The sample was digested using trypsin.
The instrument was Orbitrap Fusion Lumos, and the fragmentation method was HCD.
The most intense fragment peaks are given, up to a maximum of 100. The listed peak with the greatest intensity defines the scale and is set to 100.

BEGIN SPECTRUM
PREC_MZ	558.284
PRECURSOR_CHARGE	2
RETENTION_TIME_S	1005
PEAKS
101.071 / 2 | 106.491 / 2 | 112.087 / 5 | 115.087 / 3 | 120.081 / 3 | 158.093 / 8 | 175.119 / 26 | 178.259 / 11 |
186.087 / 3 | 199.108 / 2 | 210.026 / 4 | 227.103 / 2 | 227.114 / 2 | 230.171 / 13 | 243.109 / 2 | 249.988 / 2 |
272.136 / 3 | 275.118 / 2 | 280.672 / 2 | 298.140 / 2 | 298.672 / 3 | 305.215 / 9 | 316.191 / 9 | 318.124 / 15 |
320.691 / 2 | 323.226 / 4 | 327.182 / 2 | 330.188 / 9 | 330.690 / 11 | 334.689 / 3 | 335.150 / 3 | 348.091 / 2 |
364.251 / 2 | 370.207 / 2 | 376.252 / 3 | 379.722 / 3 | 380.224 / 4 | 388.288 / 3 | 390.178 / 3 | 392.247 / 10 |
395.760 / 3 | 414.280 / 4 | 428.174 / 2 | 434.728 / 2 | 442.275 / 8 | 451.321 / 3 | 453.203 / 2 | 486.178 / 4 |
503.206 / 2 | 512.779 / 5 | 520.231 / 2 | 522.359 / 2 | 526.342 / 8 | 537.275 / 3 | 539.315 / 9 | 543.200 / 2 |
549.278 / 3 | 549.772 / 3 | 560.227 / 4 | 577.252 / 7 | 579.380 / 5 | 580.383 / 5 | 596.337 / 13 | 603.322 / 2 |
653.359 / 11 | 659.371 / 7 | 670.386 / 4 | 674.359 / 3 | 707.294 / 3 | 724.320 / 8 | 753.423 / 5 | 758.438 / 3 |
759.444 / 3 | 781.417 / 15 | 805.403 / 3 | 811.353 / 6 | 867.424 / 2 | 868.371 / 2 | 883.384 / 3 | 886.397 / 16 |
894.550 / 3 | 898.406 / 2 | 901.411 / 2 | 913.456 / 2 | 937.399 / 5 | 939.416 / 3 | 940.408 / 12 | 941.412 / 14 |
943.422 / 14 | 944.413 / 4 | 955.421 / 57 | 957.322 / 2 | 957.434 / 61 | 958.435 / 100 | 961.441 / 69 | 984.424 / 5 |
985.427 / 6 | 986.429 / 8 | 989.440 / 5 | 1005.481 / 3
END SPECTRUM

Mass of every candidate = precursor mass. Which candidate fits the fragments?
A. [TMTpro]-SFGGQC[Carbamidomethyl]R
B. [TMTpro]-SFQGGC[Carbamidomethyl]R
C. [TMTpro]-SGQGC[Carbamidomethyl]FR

Option: A; peptide: [TMTpro]-SFGGQC[Carbamidomethyl]R.

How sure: 99%
Assignments: 175.119 (y1); 318.124 (y2-17); 781.417 (b5); 596.337 (b3); 653.359 (b4); 392.247 (b1); 305.215 (whole tag); 539.315 (b2); 158.093 (y1-17); 724.320 (y6); 577.252 (y5); 753.423 (a5); 112.087 (immonium R-17); 560.227 (y5-17); 549.278 (precursor-18^2+); 335.150 (y2); 707.294 (y6-17); 549.772 (precursor-17^2+); 120.081 (immonium F); 364.251 (a1); 101.071 (immonium Q); 503.206 (y4-17); 520.231 (y4)